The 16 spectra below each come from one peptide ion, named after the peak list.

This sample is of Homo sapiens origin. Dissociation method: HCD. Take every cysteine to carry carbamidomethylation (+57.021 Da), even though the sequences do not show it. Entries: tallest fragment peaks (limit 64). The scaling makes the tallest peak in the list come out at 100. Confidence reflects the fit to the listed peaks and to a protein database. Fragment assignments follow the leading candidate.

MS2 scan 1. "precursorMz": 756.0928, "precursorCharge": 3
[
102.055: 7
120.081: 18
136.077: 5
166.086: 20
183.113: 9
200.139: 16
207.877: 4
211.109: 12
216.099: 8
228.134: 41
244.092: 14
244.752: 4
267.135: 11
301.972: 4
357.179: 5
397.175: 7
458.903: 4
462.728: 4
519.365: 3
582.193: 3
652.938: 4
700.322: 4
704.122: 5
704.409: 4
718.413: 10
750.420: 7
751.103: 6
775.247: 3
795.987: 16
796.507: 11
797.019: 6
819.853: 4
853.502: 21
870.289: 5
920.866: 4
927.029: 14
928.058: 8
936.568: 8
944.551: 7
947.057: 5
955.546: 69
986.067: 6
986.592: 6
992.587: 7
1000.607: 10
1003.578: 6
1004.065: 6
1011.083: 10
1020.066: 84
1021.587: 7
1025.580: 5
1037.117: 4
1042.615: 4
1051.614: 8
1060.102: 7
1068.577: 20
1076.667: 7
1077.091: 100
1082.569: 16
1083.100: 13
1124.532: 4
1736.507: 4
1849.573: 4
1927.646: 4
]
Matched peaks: 102.055 imm E | 120.081 imm F | 166.086 y1 | 200.139 a2 | 211.109 b2-17 | 216.099 internal NE-28 | 228.134 b2 | 244.092 internal NE | 267.135 y2 | 357.179 b3 | 397.175 b4-17 | 750.420 precursor-17(3+) | 795.987 y14(2+) | 853.502 y15(2+) | 927.029 y16(2+) | 955.546 y17(2+) | 1020.066 y18(2+) | 1068.577 y19-17(2+) | 1077.091 y19(2+)
Best candidate: INEGFDLLRSGKSIRTVLTF - 0.90
Elemental formula: C102H168N28O30
Monoisotopic mass: 2265.2481 Da

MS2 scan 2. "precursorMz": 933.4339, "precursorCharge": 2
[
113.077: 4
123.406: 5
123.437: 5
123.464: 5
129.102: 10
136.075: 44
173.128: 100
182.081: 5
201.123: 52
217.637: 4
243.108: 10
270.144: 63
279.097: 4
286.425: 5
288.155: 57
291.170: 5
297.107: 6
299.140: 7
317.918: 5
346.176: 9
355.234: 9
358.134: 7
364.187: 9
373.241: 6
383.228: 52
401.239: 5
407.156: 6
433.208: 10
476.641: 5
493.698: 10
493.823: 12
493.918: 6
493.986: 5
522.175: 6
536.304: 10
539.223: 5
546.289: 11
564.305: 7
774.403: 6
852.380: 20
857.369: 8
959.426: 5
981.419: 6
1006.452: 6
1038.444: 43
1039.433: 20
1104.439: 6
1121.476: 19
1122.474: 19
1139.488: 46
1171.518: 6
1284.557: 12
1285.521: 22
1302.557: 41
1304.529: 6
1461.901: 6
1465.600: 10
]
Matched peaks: 136.075 imm Y | 173.128 a2 | 182.081 y1 | 201.123 b2 | 243.108 internal QN | 270.144 b3-18 | 279.097 y2-18 | 288.155 b3 | 297.107 y2 | 346.176 internal SLY-18 | 358.134 internal NQD | 364.187 internal SLY | 373.241 a4 | 383.228 b4-18 | 401.239 b4 | 407.156 y3-18 | 522.175 y4-17 | 536.304 a5 | 546.289 b5-18 | 564.305 b5 | 852.380 y7 | 981.419 y8 | 1038.444 y9 | 1121.476 y10-18 | 1122.474 y10-17 | 1139.488 y10 | 1284.557 y11-18 | 1285.521 y11-17 | 1302.557 y11 | 1465.600 y12
Best candidate: SISLYYTGEKGQNQDY - 0.99
Elemental formula: C82H120N20O30
Monoisotopic mass: 1864.8479 Da

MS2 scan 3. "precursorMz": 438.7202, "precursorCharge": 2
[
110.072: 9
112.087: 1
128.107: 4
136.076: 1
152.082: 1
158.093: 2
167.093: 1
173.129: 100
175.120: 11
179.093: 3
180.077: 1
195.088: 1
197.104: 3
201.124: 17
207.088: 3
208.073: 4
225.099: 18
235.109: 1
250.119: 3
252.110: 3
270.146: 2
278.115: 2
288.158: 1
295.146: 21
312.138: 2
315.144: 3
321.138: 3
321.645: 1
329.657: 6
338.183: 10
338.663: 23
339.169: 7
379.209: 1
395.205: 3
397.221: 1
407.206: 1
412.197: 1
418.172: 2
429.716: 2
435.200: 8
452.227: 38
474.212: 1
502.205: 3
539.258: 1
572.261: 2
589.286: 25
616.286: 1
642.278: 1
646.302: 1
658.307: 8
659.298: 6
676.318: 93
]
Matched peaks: 110.072 imm H | 112.087 imm R-17 | 136.076 imm Y | 158.093 y1-17 | 173.129 a2 | 175.120 y1 | 197.104 internal SH-28 | 201.124 b2 | 207.088 internal SH-18 | 225.099 internal SH | 250.119 internal NY-28 | 252.110 internal HN | 270.146 b3-18 | 278.115 internal NY | 288.158 b3 | 295.146 y4(2+) | 329.657 y5-18(2+) | 338.183 y2 | 338.663 y5(2+) | 395.205 y6(2+) | 407.206 b4-18 | 429.716 precursor-18(2+) | 435.200 y3-17 | 452.227 y3 | 502.205 internal SHNY | 539.258 b5 | 572.261 y4-17 | 589.286 y4 | 658.307 y5-18 | 659.298 y5-17 | 676.318 y5
Best candidate: SLSHNYR - 0.99
Elemental formula: C37H57N13O12
Monoisotopic mass: 875.4250 Da

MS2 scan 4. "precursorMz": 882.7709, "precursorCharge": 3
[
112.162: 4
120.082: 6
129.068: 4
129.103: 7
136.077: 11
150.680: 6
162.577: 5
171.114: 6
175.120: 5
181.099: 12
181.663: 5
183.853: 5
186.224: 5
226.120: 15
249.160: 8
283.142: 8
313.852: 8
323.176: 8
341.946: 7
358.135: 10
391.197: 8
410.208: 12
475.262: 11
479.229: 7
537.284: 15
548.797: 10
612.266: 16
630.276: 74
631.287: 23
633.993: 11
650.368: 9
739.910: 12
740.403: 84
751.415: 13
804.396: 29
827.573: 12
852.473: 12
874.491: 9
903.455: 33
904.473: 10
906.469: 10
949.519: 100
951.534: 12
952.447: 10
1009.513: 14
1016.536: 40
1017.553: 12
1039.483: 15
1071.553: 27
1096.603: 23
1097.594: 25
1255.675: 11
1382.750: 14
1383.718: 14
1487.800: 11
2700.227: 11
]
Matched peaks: 120.082 imm F | 171.114 a2 | 175.120 y1 | 181.099 b2-18 | 283.142 internal PQG | 323.176 internal PPQ | 410.208 internal PPQS | 475.262 y8(2+) | 537.284 y4 | 548.797 y9(2+) | 612.266 b7-18 | 630.276 b7 | 650.368 y5 | 751.415 y6 | 852.473 y7 | 903.455 y17-17(2+) | 949.519 y8 | 952.447 b10 | 1039.483 b11
Best candidate: PTAGSTDPPQSPQGASAFPTTINFTR - 0.90
Elemental formula: C115H176N32O40
Monoisotopic mass: 2645.2722 Da

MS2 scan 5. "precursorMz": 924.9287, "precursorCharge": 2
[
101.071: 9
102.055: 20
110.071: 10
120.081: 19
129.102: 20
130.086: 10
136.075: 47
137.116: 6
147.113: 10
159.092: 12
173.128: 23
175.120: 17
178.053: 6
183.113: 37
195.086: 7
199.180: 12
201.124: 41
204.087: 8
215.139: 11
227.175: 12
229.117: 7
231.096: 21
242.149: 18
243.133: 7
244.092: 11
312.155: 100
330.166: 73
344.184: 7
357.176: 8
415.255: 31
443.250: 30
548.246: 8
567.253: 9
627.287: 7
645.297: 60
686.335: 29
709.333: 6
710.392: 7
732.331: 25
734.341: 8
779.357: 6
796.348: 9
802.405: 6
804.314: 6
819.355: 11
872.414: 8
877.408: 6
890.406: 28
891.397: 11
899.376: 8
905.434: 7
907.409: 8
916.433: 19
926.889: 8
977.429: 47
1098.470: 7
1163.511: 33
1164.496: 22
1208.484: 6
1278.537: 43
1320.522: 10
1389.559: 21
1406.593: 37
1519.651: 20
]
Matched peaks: 101.071 imm Q | 102.055 imm E | 110.071 imm H | 136.075 imm Y | 159.092 imm W | 173.128 a2 | 183.113 b2-18 | 201.124 b2 | 215.139 internal EI-28 | 231.096 internal TE | 242.149 internal IQ | 243.133 internal EI | 244.092 internal QD | 312.155 b3-18 | 330.166 b3 | 344.184 internal TEI | 357.176 internal IQD | 415.255 a4 | 443.250 b4 | 548.246 y5 | 627.287 y6-18 | 645.297 y6 | 686.335 b6 | 732.331 y7 | 819.355 y8 | 872.414 b7 | 890.406 y9 | 977.429 y10 | 1163.511 y11 | 1278.537 y12 | 1389.559 y13-17 | 1406.593 y13
Best candidate: VTEIQDWSASSPHSAAY - 0.99
Elemental formula: C81H117N21O29
Monoisotopic mass: 1847.8326 Da

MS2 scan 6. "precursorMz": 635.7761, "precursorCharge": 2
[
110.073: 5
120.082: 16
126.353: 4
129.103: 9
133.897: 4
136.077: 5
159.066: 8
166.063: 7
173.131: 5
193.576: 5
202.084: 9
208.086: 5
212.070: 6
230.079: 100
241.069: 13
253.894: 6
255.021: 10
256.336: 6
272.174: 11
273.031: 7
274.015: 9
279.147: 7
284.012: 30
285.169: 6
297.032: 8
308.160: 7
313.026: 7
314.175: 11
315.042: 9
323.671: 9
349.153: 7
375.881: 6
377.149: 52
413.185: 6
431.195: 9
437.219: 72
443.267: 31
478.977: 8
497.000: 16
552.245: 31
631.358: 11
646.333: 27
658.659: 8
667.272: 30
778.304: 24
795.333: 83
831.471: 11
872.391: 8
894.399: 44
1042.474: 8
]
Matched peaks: 120.082 imm F | 202.084 a2 | 212.070 b2-18 | 230.079 b2 | 349.153 a3 | 377.149 b3 | 437.219 y3 | 552.245 y4 | 667.272 y5 | 778.304 y6-17 | 795.333 y6 | 894.399 y7
Best candidate: DNFVQN(deam)DFRD - 0.99
Elemental formula: C54H75N15O21
Monoisotopic mass: 1269.5262 Da

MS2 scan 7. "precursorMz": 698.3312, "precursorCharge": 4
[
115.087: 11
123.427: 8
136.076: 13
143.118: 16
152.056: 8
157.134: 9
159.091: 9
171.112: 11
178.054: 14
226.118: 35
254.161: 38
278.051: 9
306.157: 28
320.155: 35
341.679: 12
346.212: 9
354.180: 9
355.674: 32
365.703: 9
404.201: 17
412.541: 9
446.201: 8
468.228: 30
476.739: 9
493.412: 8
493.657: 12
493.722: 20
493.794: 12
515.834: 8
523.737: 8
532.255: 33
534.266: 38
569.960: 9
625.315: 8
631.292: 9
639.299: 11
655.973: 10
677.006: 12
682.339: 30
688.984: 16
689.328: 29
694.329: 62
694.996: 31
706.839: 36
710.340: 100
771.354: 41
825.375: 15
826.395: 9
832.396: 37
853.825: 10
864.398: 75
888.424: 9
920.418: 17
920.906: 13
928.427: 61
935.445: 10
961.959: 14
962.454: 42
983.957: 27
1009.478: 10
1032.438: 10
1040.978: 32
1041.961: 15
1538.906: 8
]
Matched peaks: 136.076 imm Y | 159.091 imm W | 226.118 internal PQ | 254.161 b2 | 320.155 b5(2+) | 355.674 b6(2+) | 404.201 b7(2+) | 468.228 b8(2+) | 523.737 b9-17(2+) | 532.255 b9(2+) | 534.266 y5 | 639.299 b5 | 655.973 b16(3+) | 682.339 a6 | 694.329 y17(3+) | 706.839 y12(2+) | 710.340 b6 | 771.354 y13(2+) | 825.375 y7 | 832.396 y14-64(2+) | 864.398 y14(2+) | 928.427 y15(2+) | 935.445 b8 | 983.957 y16-17(2+) | 1040.978 y17(2+)
Best candidate: PRPCQAPQQWEGRQVM(ox)YQQSSGR - 0.90
Elemental formula: C116H180N40O37S2
Monoisotopic mass: 2789.2874 Da

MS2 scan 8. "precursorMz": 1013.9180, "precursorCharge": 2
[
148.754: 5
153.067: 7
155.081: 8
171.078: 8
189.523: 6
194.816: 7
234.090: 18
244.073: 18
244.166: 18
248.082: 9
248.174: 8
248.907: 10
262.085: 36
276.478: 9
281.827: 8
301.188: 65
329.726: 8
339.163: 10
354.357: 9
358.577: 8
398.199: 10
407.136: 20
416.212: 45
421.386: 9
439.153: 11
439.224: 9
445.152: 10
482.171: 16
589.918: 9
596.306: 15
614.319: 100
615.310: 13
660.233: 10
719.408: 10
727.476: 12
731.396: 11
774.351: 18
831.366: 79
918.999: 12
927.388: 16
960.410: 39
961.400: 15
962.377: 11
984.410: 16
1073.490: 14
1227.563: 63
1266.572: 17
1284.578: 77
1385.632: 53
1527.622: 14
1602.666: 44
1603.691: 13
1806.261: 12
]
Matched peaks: 155.081 internal GP | 234.090 a2 | 244.073 b2-18 | 244.166 y2 | 262.085 b2 | 301.188 y3 | 407.136 b3-18 | 416.212 y4 | 482.171 b4 | 596.306 y6-18 | 614.319 y6 | 774.351 y7 | 831.366 y8 | 960.410 y9 | 1073.490 y10 | 1227.563 y12 | 1266.572 y13-18 | 1284.578 y13 | 1385.632 y14 | 1602.666 y16
Best candidate: CTYGCTGPGLEGCPTN(deam)GPK - 0.99
Elemental formula: C82H127N23O31S3
Monoisotopic mass: 2025.8230 Da

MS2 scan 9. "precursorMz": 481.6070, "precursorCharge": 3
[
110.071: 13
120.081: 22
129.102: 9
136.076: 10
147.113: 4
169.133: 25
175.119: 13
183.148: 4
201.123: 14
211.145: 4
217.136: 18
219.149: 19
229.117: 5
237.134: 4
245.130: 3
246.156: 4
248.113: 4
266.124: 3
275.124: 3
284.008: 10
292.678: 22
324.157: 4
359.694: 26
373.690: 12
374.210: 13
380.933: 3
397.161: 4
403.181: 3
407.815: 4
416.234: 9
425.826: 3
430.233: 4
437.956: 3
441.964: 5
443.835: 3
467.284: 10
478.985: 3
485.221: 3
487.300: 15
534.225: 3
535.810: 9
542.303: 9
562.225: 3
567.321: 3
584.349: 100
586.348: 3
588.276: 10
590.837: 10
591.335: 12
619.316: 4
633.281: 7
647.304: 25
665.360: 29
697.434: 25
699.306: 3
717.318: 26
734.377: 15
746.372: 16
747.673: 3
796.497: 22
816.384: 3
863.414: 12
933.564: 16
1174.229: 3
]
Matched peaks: 110.071 imm H | 175.119 y1 | 183.148 internal LP-28 | 211.145 internal LP | 217.136 a2 | 237.134 internal HV | 245.130 b2 | 246.156 y2 | 266.124 internal QH | 275.124 internal HH | 292.678 y5(2+) | 324.157 b5(2+) | 373.690 b6(2+) | 374.210 y3 | 397.161 internal MQH | 403.181 internal QHH | 430.233 b7(2+) | 467.284 y8(2+) | 487.300 y4 | 534.225 internal MQHH | 535.810 y9(2+) | 567.321 y5-17 | 584.349 y5 | 591.335 y10-17(2+) | 647.304 b5 | 665.360 y11(2+) | 697.434 y6 | 746.372 b6 | 796.497 y7 | 933.564 y8
Best candidate: IMQHHVLPIQAR - 0.99
Elemental formula: C64H107N21O15S
Monoisotopic mass: 1441.7976 Da

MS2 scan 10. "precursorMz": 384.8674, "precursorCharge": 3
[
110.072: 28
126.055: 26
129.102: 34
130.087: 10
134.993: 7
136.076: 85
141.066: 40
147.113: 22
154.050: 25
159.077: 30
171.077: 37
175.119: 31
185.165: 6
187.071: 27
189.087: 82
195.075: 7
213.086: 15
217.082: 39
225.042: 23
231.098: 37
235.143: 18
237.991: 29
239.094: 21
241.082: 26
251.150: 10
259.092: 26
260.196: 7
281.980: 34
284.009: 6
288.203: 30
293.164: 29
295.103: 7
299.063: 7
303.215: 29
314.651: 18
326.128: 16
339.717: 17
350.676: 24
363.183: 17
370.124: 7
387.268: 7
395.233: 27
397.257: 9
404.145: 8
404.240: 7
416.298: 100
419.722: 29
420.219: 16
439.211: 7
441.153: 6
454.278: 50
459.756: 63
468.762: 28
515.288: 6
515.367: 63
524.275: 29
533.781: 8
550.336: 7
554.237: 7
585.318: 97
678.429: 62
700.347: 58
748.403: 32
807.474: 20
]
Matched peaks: 129.102 y1-18 | 130.087 y1-17 | 136.076 imm Y | 147.113 y1 | 189.087 a2 | 217.082 b2 | 303.215 y2 | 339.717 y5(2+) | 395.233 y6-18(2+) | 404.240 y6(2+) | 416.298 y3 | 459.756 y7-18(2+) | 468.762 y7(2+) | 515.367 y4 | 524.275 y8-18(2+) | 678.429 y5 | 807.474 y6
Best candidate: SEEEYVIRK - 0.99
Elemental formula: C50H81N13O18
Monoisotopic mass: 1151.5823 Da

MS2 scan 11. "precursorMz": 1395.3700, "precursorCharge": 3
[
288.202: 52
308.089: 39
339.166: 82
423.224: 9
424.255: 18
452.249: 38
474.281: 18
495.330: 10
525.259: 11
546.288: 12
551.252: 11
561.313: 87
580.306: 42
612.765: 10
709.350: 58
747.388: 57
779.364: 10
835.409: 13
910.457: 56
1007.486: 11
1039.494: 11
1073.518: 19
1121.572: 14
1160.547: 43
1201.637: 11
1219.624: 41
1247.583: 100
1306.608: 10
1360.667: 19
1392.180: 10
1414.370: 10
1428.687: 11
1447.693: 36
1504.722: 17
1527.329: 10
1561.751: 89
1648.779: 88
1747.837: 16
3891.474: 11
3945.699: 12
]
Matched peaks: 288.202 y2 | 339.166 b3 | 424.255 a4 | 452.249 b4 | 474.281 y3 | 495.330 internal PGLVK | 561.313 y4 | 580.306 b5 | 709.350 b6 | 747.388 y5 | 779.364 b7-17 | 910.457 y6 | 1007.486 b10 | 1073.518 y7 | 1160.547 y8 | 1219.624 b12 | 1247.583 y9 | 1360.667 y10 | 1447.693 y11 | 1504.722 y12 | 1561.751 y13 | 1648.779 y14 | 1747.837 y15
Best candidate: (pyro)-QVQLQESGPGLVKPSETLSLTCTVSGGSISSYYWSWIR - 0.90
Elemental formula: C187H287N47O60S
Monoisotopic mass: 4183.0572 Da

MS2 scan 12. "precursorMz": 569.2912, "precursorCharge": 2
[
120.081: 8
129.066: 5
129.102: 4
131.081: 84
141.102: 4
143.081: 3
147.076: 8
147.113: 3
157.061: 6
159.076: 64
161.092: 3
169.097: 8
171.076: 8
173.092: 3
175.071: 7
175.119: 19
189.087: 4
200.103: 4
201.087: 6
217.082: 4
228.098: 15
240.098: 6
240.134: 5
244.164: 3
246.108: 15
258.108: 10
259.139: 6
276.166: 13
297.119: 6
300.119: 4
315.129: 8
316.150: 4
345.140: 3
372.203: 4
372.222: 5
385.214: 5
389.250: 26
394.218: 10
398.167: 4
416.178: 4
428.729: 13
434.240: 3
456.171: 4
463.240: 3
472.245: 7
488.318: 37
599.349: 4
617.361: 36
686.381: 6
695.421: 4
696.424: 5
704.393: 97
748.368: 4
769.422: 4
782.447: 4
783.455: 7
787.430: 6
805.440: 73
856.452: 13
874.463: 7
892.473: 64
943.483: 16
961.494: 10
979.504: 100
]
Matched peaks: 131.081 a2 | 147.076 internal SS-28 | 157.061 internal SS-18 | 159.076 b2 | 161.092 internal ST-28 | 171.076 internal ST-18 | 175.071 internal SS | 175.119 y1 | 189.087 internal ST | 217.082 internal SE | 228.098 b3-18 | 246.108 b3 | 259.139 y2-17 | 276.166 y2 | 315.129 b4-18 | 316.150 internal SEV | 372.222 y3-17 | 389.250 y3 | 394.218 y7-18(2+) | 416.178 b5-18 | 488.318 y4 | 599.349 y5-18 | 617.361 y5 | 686.381 y6-18 | 704.393 y6 | 787.430 y7-18 | 805.440 y7 | 874.463 y8-18 | 892.473 y8 | 961.494 y9-18 | 979.504 y9
Best candidate: SASSTSEVITR - 0.99
Elemental formula: C45H80N14O20
Monoisotopic mass: 1136.5673 Da

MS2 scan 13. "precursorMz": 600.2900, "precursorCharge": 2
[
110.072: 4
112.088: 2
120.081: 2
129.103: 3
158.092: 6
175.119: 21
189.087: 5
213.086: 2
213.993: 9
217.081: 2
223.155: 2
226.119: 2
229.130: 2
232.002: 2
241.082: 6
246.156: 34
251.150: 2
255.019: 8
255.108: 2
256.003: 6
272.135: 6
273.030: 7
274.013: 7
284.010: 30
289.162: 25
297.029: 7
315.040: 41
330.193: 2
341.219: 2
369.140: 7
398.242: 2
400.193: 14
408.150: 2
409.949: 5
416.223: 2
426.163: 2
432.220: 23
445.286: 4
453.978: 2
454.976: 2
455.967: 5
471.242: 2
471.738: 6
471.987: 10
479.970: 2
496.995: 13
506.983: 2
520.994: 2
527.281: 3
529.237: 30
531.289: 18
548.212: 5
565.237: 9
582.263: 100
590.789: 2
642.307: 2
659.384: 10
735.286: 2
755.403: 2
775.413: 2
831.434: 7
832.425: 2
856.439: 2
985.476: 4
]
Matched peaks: 112.088 imm R-17 | 158.092 y1-17 | 175.119 y1 | 213.086 a2 | 229.130 y2-17 | 241.082 b2 | 246.156 y2 | 330.193 y6(2+) | 369.140 b3 | 408.150 b4-18 | 416.223 y8(2+) | 426.163 b4 | 432.220 y4 | 471.242 y9-18(2+) | 471.738 y9-17(2+) | 531.289 y5 | 659.384 y6 | 831.434 y8
Best candidate: (pyro)-QEQGDKVGEAR - 0.90
Elemental formula: C48H78N16O20
Monoisotopic mass: 1198.5578 Da

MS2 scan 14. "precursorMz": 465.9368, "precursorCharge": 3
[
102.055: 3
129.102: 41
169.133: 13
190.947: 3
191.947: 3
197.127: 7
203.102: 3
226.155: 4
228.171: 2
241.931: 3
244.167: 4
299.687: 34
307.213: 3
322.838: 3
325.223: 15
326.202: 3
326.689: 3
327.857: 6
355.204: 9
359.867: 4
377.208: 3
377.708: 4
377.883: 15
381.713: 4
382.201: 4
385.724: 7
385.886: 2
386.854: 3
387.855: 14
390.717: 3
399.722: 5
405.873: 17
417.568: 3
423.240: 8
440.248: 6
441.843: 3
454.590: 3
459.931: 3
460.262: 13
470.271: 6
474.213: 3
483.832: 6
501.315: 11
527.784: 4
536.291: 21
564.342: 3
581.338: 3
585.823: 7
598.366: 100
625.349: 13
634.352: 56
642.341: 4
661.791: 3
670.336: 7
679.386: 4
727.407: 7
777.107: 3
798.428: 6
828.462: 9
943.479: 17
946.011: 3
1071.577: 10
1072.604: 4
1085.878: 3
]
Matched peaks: 102.055 imm E | 129.102 y1-18 | 169.133 internal PV-28 | 197.127 internal PV | 226.155 b2 | 228.171 internal VK | 244.167 y2 | 299.687 y5(2+) | 307.213 b3-18 | 325.223 b3 | 326.689 b6-17(2+) | 355.204 y6-18(2+) | 390.717 b7-18(2+) | 399.722 b7(2+) | 423.240 y11(3+) | 440.248 internal PVKD | 459.931 precursor-18(3+) | 460.262 precursor-17(3+) | 501.315 y4 | 527.784 y9-17(2+) | 536.291 y9(2+) | 581.338 y5-17 | 585.823 y10(2+) | 598.366 y5 | 625.349 b11(2+) | 634.352 y11(2+) | 670.336 internal PVKDTE | 727.407 y6 | 798.428 b7 | 828.462 y7 | 943.479 y8 | 1071.577 y9
Best candidate: KPVKDTEPTRPK - 0.99
Elemental formula: C61H106N18O19
Monoisotopic mass: 1394.7882 Da

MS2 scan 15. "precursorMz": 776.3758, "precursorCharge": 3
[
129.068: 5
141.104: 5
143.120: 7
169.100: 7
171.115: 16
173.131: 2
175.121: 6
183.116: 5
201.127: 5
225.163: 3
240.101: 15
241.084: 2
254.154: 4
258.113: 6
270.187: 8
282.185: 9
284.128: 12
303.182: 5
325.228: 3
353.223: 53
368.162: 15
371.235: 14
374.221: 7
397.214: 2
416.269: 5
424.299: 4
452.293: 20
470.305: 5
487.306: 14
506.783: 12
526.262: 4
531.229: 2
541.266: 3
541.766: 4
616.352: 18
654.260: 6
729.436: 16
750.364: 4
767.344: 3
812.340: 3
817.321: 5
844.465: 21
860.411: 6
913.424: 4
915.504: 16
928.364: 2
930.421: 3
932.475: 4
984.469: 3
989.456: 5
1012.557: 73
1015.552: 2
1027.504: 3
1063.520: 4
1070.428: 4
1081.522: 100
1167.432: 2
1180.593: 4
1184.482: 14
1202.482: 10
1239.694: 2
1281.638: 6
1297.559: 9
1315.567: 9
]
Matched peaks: 141.104 internal PA-28 | 169.100 internal PA | 175.121 y1 | 240.101 b2-18 | 241.084 b2-17 | 258.113 b2 | 282.185 internal LPA | 284.128 internal PAD | 303.182 y2 | 368.162 b3-18 | 397.214 internal LPAD | 416.269 y3 | 487.306 y4 | 506.783 y9(2+) | 526.262 internal PADLE | 531.229 b4-18 | 616.352 y5 | 729.436 y6 | 812.340 b7-18 | 844.465 y7 | 915.504 y8 | 1012.557 y9 | 1070.428 b9-18 | 1184.482 b10-18 | 1202.482 b10 | 1239.694 y11 | 1297.559 b11-18 | 1315.567 b11
Best candidate: EQQYGSHEENLPADLEALQR - 0.99
Elemental formula: C98H151N29O37
Monoisotopic mass: 2326.0826 Da

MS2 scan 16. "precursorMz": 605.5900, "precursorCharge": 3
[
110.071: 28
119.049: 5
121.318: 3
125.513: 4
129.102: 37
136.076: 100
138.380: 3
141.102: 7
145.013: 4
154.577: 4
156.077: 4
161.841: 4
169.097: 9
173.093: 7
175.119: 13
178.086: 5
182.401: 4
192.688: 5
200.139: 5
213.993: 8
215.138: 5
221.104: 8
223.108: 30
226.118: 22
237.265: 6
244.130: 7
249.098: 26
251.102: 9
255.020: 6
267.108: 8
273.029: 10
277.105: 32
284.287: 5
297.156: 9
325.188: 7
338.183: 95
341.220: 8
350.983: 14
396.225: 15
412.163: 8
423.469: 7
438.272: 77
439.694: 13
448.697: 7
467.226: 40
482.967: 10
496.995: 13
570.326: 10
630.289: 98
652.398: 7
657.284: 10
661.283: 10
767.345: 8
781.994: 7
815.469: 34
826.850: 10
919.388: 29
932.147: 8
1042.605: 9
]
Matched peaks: 110.071 imm H | 136.076 imm Y | 175.119 y1 | 223.108 a2 | 244.130 internal DK | 249.098 internal EH-18 | 251.102 b2 | 267.108 internal EH | 338.183 y2 | 439.694 y6-18(2+) | 448.697 y6(2+) | 467.226 y3 | 630.289 y4 | 657.284 b5 | 661.283 y9(2+) | 767.345 y5 | 919.388 b7
Best candidate: YSDKYFDEHYEYR - 0.90
Elemental formula: C84H107N19O27
Monoisotopic mass: 1813.7584 Da